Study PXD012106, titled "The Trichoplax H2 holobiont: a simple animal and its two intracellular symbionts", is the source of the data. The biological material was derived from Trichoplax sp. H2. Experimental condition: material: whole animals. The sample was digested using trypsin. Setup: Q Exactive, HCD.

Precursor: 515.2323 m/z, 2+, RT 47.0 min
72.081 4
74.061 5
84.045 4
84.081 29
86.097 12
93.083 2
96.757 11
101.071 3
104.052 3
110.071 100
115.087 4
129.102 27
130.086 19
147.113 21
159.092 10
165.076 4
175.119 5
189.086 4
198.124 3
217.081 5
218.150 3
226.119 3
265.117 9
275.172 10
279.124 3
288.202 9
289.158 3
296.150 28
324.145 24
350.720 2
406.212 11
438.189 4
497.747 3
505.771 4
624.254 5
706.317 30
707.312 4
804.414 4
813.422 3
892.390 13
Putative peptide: HWGGGEMGAK
Match probability: 99%
Precursor mass error: +0.2 ppm
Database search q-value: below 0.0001
From protein: 60S ribosomal protein L7a (TRIADDRAFT_37190, B3RP05)
Protein positions: 235-244
Observed mass: 1028.450 Da
Residues the ladder does not order: G5-E6
Assigned peaks:
immonium H: 110.071
y8: 706.317
immonium K-NH3: 84.081
a2: 296.150
y1-H2O: 129.102
b2: 324.145
y1: 147.113
y1-NH3: 130.086
y9: 892.390
y4: 406.212
immonium W: 159.092
y3: 275.172
b6: 624.254
b4: 438.189
immonium E-H2O: 84.045
y2: 218.150
immonium M: 104.052